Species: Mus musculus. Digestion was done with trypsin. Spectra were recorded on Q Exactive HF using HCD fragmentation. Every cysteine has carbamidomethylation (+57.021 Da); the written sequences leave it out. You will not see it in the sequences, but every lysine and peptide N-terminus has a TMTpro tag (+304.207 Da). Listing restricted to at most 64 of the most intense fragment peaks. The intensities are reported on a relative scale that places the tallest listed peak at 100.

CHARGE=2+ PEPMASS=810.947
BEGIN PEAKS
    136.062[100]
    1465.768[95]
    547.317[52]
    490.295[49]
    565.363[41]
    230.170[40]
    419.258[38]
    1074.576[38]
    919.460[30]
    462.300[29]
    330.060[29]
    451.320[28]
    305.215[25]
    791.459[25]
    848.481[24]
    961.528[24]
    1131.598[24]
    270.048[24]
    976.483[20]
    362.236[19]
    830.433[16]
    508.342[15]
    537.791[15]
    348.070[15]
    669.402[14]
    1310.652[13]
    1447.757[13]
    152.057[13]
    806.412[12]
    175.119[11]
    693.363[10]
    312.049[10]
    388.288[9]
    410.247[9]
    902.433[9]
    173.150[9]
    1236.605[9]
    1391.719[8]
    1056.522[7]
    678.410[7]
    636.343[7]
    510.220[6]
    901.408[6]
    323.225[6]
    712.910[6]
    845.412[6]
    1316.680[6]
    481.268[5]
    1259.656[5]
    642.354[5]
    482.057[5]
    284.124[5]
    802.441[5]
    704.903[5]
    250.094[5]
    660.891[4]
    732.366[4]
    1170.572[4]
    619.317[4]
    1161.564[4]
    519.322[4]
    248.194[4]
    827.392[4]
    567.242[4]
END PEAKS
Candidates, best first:
* GGAGP[Oxidation]P[Oxidation]GPEGGK: 90%
Chemical formula: C57[13C]14H115N15[15N]4O23; Theoretical neutral mass: 1619.8764 Da; Explained intensity: 47%; Cleavages seen: 10 of 11; Source protein: Collagen alpha-1(III) chain (Col3a1, P08121); Residues: 695-706; Stretches of unproven order: P8-E9
Assignments: [(451.32, "y1 +K"), (508.34, "y2 +G"), (565.36, "y3 +G"), (791.46, "y5 +PE"), (848.48, "y6 +G"), (961.53, "y7 +P[Oxidation]"), (481.27, "y7++"), (1074.58, "y8 +P[Oxidation]"), (537.79, "y8++"), (1131.60, "y9 +G"), (1259.66, "y11 +GA"), (362.24, "b1 +G"), (419.26, "b2 +G"), (490.30, "b3 +A"), (547.32, "b4 +G"), (830.43, "b7 +P[Oxidation]P[Oxidation]G"), (1056.52, "b9 +PE"), (1170.57, "b11 +GG"), (642.35, "b5-H2O"), (462.30, "a3"), (519.32, "a4"), (802.44, "parent-NH3++"), (284.12, "internal-GP[Oxidation]P[Oxidation]"), (510.22, "internal-P[Oxidation]P[Oxidation]GPE"), (567.24, "internal-P[Oxidation]P[Oxidation]GPEG"), (305.22, "tag ion")]